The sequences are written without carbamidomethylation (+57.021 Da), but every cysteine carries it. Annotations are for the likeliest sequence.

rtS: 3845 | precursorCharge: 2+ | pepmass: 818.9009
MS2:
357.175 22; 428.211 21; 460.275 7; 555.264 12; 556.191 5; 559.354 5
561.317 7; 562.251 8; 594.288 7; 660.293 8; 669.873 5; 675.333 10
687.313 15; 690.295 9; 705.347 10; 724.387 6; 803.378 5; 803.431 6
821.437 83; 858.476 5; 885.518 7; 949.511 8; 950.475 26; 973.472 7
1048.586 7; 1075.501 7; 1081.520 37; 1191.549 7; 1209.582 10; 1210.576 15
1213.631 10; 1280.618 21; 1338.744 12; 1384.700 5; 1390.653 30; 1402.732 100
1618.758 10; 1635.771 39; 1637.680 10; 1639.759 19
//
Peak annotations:
| m/z | ion |
|---|---|
| 821.437 | y7 |
| 1081.520 | y9 |
| 1390.653 | y12-H2O |
| 950.475 | y8 |
| 357.175 | b3 |
| 428.211 | b4 |
| 1280.618 | y11 |
| 687.313 | b6 |
| 675.333 | internal-PYTAEI |
| 1209.582 | y10 |
| 562.251 | internal-PYTAE |
| 561.317 | y5 |
| 460.275 | y4 |
| 803.431 | y7-H2O |
| 724.387 | y6 |
Best hit: DLQAQMEPYTAEIK
Conf.: 99%
Error: +3.6 ppm
Share of listed intensity explained: 48%
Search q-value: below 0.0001
Measured neutral mass: 1635.787 Da

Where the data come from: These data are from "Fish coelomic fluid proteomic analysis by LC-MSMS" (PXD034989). Protein cleavage by trypsin. Mass spectrometer: timsTOF Pro.